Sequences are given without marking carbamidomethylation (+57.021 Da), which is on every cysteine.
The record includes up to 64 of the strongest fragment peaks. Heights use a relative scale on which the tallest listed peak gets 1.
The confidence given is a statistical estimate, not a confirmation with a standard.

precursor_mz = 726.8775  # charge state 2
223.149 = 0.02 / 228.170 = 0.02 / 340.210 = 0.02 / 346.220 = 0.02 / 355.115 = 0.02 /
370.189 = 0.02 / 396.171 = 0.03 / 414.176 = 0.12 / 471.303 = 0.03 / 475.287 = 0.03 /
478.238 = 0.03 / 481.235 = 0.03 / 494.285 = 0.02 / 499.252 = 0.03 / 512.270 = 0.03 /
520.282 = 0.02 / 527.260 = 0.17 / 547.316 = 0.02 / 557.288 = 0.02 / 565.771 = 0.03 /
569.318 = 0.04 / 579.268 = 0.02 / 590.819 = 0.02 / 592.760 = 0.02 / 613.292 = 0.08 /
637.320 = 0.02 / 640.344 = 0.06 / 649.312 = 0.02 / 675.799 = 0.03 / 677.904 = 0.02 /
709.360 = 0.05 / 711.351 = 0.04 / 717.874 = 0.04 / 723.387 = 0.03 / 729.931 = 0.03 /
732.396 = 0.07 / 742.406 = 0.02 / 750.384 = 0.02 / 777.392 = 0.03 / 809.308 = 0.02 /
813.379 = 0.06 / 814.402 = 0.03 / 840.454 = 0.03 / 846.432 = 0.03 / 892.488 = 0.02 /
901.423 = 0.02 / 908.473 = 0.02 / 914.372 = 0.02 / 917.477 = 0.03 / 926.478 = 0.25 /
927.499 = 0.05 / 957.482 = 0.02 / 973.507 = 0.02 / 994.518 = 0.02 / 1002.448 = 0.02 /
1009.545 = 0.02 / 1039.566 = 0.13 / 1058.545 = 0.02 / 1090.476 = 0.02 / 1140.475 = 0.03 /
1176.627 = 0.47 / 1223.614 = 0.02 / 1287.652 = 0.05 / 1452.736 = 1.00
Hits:
  FEHIITVSEYSK	99%
Modifications: none | Precursor error: +7.4 ppm | Explained intensity: 67% | Cleavages seen: 6 of 11 | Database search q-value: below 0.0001 | From protein: Candidate alpha-glycosyltransferase Glycosyltransferase family 4 (Fjoh_0340, A5FN35) | Position in protein: 137-148 | Protein's organism: Flavobacterium johnsoniae | Precursor neutral mass: 1451.740 Da
Interpreted peaks:
223.149 = 0.02 [?] / 228.170 = 0.02 [?] / 340.210 = 0.02 [?] / 346.220 = 0.02 [?] / 355.115 = 0.02 [?] /
370.189 = 0.02 [?] / 396.171 = 0.03 [b3-18] / 414.176 = 0.12 [b3] / 471.303 = 0.03 [?] / 475.287 = 0.03 [?] /
478.238 = 0.03 [?] / 481.235 = 0.03 [?] / 494.285 = 0.02 [?] / 499.252 = 0.03 [?] / 512.270 = 0.03 [?] /
520.282 = 0.02 [y9^2+] / 527.260 = 0.17 [b4] / 547.316 = 0.02 [?] / 557.288 = 0.02 [?] / 565.771 = 0.03 [?] /
569.318 = 0.04 [?] / 579.268 = 0.02 [?] / 590.819 = 0.02 [?] / 592.760 = 0.02 [?] / 613.292 = 0.08 [y5] /
637.320 = 0.02 [?] / 640.344 = 0.06 [b5] / 649.312 = 0.02 [?] / 675.799 = 0.03 [?] / 677.904 = 0.02 [?] /
709.360 = 0.05 [?] / 711.351 = 0.04 [?] / 717.874 = 0.04 [prec-18^2+] / 723.387 = 0.03 [b6-18] / 729.931 = 0.03 [?] /
732.396 = 0.07 [?] / 742.406 = 0.02 [?] / 750.384 = 0.02 [?] / 777.392 = 0.03 [?] / 809.308 = 0.02 [?] /
813.379 = 0.06 [?] / 814.402 = 0.03 [?] / 840.454 = 0.03 [b7] / 846.432 = 0.03 [?] / 892.488 = 0.02 [?] /
901.423 = 0.02 [?] / 908.473 = 0.02 [y8-18] / 914.372 = 0.02 [?] / 917.477 = 0.03 [?] / 926.478 = 0.25 [y8] /
927.499 = 0.05 [b8] / 957.482 = 0.02 [?] / 973.507 = 0.02 [?] / 994.518 = 0.02 [?] / 1002.448 = 0.02 [?] /
1009.545 = 0.02 [?] / 1039.566 = 0.13 [y9] / 1058.545 = 0.02 [?] / 1090.476 = 0.02 [?] / 1140.475 = 0.03 [?] /
1176.627 = 0.47 [y10] / 1223.614 = 0.02 [?] / 1287.652 = 0.05 [y11-18] / 1452.736 = 1.00 [prec]

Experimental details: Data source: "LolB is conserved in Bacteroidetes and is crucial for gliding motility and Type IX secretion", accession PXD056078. Species sampled: Flavobacterium johnsoniae. The protein sample was treated with trypsin for digestion. Mass spectrometer: timsTOF Pro.